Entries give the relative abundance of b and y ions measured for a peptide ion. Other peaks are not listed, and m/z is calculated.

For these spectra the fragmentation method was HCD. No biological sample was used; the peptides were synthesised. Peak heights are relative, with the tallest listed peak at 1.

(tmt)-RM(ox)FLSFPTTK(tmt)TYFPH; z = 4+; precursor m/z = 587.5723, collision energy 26
156.077  0.21 (y1)
253.130  0.56 (y2)
400.198  0.05 (y3)
514.283  0.05 (b6^2)
561.993  0.09 (b10^3)
595.676  0.19 (b11^3)
650.030  0.42 (b12^3)
660.861  0.05 (y9^2)
699.053  1.00 (b13^3)
731.404  0.05 (b14^3)

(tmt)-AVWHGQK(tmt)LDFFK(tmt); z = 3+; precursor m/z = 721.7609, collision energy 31
301.207  0.25 (b1)
376.276  0.23 (y1)
400.276  0.37 (b2)
454.751  0.02 (b6^2)
523.344  0.12 (y2)
586.355  0.24 (b3)
628.394  0.13 (y6^2)
633.380  0.28 (b7^2)
670.413  0.71 (y3)
689.922  0.39 (b8^2)
692.424  0.10 (y7^2)
720.934  0.62 (y8^2)
723.414  0.20 (b4)
747.435  1.00 (b9^2)
780.435  0.08 (b5)
785.440  0.20 (y4)
789.464  0.45 (y9^2)
820.969  0.10 (b10^2)
882.503  0.47 (y10^2)
894.503  0.11 (b11^2)
898.524  0.16 (y5)
908.494  0.08 (b6)
932.038  0.28 (y11^2)
1255.781  0.03 (y6)
1440.861  0.03 (y8)
1493.863  0.02 (b9)

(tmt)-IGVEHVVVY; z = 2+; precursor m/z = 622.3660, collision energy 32
281.150  0.02 (y2)
383.226  1.00 (b5^2)
432.761  0.46 (b6^2)
482.295  0.19 (b7^2)
499.344  0.02 (b3)
531.829  0.03 (b8^2)
628.387  0.31 (b4)
765.446  0.17 (b5)
864.514  0.04 (b6)
963.582  0.01 (b7)

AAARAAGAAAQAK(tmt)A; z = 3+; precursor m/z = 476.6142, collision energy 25
143.081  0.18 (b2)
214.119  0.05 (b3)
285.161  0.04 (b7^2)
320.680  0.11 (b8^2)
323.708  0.10 (y4^2)
356.198  0.36 (b9^2)
359.226  0.05 (y5^2)
391.717  0.24 (b10^2)
441.257  0.10 (b5)
447.313  0.75 (y2)
455.746  0.26 (b11^2)
491.265  0.16 (b12^2)
512.294  0.04 (b6)
518.350  1.00 (y3)
569.315  0.07 (b7)
607.862  0.04 (y11^2)
640.353  0.29 (b8)
643.381  0.31 (y12^2)
646.409  0.33 (y4)
678.899  0.03 (y13^2)
711.390  0.73 (b9)
782.427  0.61 (b10)
910.485  0.08 (b11)

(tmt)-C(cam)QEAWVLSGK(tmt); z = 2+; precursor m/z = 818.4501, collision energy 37
376.276  0.23 (y1)
390.201  0.48 (b1)
433.297  0.41 (y2)
518.259  0.32 (b2)
520.329  0.69 (y3)
633.413  0.77 (y4)
647.302  0.84 (b3)
718.339  1.00 (b4)
732.482  0.45 (y5)
904.418  0.87 (b5)
918.561  0.33 (y6)
989.598  0.24 (y7)
1003.487  0.62 (b6)
1116.571  0.27 (b7)
1118.641  0.11 (y8)
1203.603  0.09 (b8)
1246.699  0.09 (y9)
1260.624  0.02 (b9)

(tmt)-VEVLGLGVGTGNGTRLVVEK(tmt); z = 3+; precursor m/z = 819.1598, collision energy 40
329.239  0.43 (b1)
376.276  0.68 (y1)
458.281  1.00 (b2)
505.318  0.25 (y2)
557.350  0.59 (b3)
565.858  0.07 (y8^2)
604.387  0.32 (y3)
651.391  0.05 (y10^2)
670.434  0.36 (b4)
703.455  0.23 (y4)
727.455  0.50 (b5)
730.425  0.09 (y12^2)
779.959  0.05 (y13^2)
808.470  0.20 (y14^2)
816.539  0.18 (y5)
820.470  0.07 (b15^2)
840.539  0.25 (b6)
865.012  0.09 (y15^2)
877.012  0.05 (b16^2)
893.523  0.36 (y16^2)
897.561  0.41 (b7)
926.546  0.05 (b17^2)
950.065  0.27 (y17^2)
976.081  0.02 (b18^2)
996.629  0.14 (b8)
999.599  0.20 (y18^2)
1040.602  0.07 (b19^2)
1053.651  0.07 (b9)
1064.120  0.20 (y19^2)
1154.698  0.05 (b10)
1301.774  0.05 (y10)
1325.763  0.02 (b12)
1459.843  0.14 (y12)
1615.933  0.09 (y14)
1729.017  0.02 (y15)
1786.038  0.07 (y16)
1899.122  0.02 (y17)

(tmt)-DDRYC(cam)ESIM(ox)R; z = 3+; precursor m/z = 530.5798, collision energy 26
175.119  0.18 (y1)
308.666  0.09 (b3^2)
345.197  0.55 (b1)
460.224  0.18 (b2)
522.270  0.18 (y4)
534.734  0.18 (b6^2)
565.758  0.27 (y8^2)
623.271  1.00 (y9^2)
634.793  0.27 (b8^2)
708.310  0.36 (b9^2)

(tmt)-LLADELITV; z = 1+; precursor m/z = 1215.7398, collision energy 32
343.254  0.33 (b1)
456.338  0.32 (b2)
527.375  0.20 (b3)
642.402  0.64 (b4)
771.445  0.97 (b5)
884.529  1.00 (b6)
997.613  0.51 (b7)
1098.661  0.12 (b8)